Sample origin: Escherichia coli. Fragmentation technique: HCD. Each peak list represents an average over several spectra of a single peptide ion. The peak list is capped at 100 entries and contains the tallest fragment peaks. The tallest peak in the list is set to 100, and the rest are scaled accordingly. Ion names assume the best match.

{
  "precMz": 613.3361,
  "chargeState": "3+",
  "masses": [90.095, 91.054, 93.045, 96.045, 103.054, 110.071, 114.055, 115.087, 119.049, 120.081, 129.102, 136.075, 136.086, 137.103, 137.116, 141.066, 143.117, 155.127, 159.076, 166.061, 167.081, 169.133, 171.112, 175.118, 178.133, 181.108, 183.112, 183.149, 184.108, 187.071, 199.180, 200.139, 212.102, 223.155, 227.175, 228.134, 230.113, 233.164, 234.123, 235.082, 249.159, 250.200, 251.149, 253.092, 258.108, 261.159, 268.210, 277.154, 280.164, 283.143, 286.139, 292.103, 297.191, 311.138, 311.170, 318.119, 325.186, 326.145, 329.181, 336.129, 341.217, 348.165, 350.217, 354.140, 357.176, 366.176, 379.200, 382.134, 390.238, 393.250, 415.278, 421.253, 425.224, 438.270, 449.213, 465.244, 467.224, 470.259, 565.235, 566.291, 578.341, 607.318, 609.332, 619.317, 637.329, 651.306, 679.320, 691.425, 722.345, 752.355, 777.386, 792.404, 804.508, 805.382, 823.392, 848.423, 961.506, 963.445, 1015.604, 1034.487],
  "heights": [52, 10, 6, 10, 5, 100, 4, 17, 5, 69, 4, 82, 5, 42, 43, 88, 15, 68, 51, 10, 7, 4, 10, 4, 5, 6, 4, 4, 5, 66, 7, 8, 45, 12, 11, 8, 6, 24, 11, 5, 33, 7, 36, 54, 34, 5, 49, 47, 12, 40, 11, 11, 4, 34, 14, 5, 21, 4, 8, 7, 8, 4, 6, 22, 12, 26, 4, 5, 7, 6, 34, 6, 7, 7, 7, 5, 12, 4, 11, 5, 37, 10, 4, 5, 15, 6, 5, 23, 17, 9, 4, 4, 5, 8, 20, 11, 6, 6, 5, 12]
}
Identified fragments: 110.071 is imm(H) | 120.081 is imm(F) | 136.075 is imm(Y) | 137.116 is y1-H2O | 143.117 is internal AV-CO | 155.127 is y1 | 159.076 is a2 | 171.112 is internal AV | 184.108 is internal PN-CO | 187.071 is b2 | 199.180 is internal IL-CO | 200.139 is internal NI-CO | 212.102 is internal PN | 223.155 is internal LH-CO | 227.175 is internal IL | 228.134 is internal NI | 230.113 is a3 | 233.164 is internal FI-CO | 249.159 is internal LY-CO | 250.200 is y2-H2O | 251.149 is internal LH | 253.092 is internal HD | 258.108 is b3 | 261.159 is internal FI | 268.210 is y2 | 277.154 is internal LY | 283.143 is internal YF-CO | 286.139 is internal DAV | 311.138 is internal YF | 325.186 is internal PNI | 329.181 is a4 | 336.129 is internal HDT-H2O | 341.217 is internal NIL | 350.217 is internal VLH | 354.140 is internal HDT | 357.176 is b4 | 366.176 is internal LHD | 390.238 is internal ILY | 415.278 is y3 | 421.253 is internal AVLH | 438.270 is internal PNIL | 465.244 is internal VLHD | 467.224 is internal LHDT | 470.259 is b5 | 578.341 is y4 | 607.318 is b6 | 691.425 is y5 | 722.345 is b7 | 777.386 is b14-NH3^2+ | 804.508 is y6 | 805.382 is b8-H2O | 823.392 is b8 | 1015.604 is y8 | 1034.487 is b10
Leading candidate: ADAVLHDTPNILYFIK[+8.0142]
How sure: near certain, 99%
Calculated monoisotopic mass: 1836.9865 Da | Share of listed intensity explained: 73% | Backbone bonds with an ion: 13 of 15 | Taxon: Escherichia coli